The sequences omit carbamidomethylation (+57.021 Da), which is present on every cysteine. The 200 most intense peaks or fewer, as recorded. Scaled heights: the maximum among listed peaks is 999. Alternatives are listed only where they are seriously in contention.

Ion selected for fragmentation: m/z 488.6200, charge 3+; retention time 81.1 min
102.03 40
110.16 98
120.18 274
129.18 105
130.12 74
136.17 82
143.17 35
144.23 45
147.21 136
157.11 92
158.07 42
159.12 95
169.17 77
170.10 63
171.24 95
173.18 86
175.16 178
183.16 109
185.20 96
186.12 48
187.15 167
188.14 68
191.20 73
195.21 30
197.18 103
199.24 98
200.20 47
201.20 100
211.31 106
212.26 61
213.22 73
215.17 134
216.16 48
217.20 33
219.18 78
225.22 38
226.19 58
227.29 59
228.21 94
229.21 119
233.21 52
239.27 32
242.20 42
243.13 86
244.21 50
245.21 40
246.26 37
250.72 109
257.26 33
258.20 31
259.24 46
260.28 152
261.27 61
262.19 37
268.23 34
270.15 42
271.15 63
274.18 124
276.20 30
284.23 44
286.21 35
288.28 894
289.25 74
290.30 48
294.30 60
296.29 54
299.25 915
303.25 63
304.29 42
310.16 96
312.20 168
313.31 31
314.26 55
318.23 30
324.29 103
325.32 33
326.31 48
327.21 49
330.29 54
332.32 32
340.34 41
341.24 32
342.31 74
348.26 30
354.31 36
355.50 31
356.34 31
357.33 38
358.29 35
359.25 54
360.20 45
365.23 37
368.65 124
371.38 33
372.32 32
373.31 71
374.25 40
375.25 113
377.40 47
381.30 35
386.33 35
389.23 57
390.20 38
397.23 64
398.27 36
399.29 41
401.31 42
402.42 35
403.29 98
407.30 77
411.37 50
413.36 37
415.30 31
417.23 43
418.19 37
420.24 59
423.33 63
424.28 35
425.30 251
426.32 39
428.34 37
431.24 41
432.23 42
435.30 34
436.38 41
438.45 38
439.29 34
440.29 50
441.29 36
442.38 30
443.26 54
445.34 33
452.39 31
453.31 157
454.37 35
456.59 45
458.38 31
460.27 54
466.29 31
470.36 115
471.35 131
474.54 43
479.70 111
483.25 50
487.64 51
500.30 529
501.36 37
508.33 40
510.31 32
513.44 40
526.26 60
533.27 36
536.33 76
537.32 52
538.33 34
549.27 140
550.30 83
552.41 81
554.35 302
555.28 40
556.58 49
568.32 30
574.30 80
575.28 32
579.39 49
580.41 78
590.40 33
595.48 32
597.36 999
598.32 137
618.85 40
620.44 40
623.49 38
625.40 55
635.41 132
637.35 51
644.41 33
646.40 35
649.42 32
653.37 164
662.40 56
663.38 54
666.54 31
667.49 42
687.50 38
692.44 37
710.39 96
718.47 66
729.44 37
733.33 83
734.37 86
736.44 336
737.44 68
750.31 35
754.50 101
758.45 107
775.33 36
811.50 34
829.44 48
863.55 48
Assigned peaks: [(597.36, "y5+"), (299.25, "y5++"), (288.28, "y2+"), (500.30, "y4+"), (736.44, "b7-H2O+"), (554.35, "b5+"), (425.30, "b4+"), (175.16, "y1+"), (312.20, "b3+"), (653.37, "b6+"), (598.32, "y5+ iso1"), (635.41, "b6-H2O+"), (250.72, "y4++"), (754.50, "b7+"), (403.29, "y3+"), (199.24, "b2+"), (710.39, "y6+"), (157.11, "y1-H2O+"), (737.44, "b7-H2O+ iso1"), (555.28, "b5+ iso1"), (426.32, "b4+ iso1"), (501.36, "y4+ iso1"), (811.50, "y7+")]
Matches:
- TPLLEVTLPPDIR (0.99)
Calculated monoisotopic mass: 1462.8395 Da | Precursor error: -0.9 ppm | Explained intensity: 36% | Protein's organism: Salmonella phage | Neutral mass: 1462.838 Da

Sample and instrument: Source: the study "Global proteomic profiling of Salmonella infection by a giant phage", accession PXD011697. Taxonomy: Salmonella phage SPN3US. Experimental condition: material: cells; medium: M9CA medium with glucose. Digestion protease: trypsin. Acquired on Orbitrap Fusion Lumos. Fragment m/z values are accurate only to about 0.5.